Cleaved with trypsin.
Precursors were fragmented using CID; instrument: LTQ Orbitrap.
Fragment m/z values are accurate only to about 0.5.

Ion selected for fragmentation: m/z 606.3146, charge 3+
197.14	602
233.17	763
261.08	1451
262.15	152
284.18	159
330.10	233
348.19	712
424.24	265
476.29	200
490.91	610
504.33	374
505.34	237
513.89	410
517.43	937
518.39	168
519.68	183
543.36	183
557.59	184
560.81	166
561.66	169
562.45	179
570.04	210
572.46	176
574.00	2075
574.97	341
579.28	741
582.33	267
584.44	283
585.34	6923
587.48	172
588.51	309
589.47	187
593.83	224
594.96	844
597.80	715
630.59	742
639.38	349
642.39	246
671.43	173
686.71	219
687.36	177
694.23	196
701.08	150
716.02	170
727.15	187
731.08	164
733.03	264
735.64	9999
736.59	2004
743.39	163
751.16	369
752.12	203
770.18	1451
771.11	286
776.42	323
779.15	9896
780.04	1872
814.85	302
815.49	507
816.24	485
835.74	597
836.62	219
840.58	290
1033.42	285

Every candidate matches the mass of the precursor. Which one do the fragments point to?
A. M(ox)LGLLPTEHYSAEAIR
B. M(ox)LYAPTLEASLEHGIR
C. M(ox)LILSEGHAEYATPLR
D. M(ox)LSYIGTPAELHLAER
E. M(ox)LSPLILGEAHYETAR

Option: E; peptide: M(ox)LSPLILGEAHYETAR. Counting the matched b and y ions gives 6 for A, 6 for B, 6 for C, 7 for D and 16 for E.

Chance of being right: 99%
Interpreted peaks:
* 639.38 = y(5)
* 776.42 = y(6)
* 424.24 = y(7)^2+
* 1033.42 = y(9)
* 517.43 = y(9)^2+
* 574.00 = y(10)^2+
* 630.59 = y(11)^2+
* 735.64 = y(13)^2+
* 779.15 = y(14)^2+
* 835.74 = y(15)^2+
* 261.08 = b(2)
* 348.19 = b(3)
* 770.18 = y(14)-H2O^2+
* 233.17 = a(2)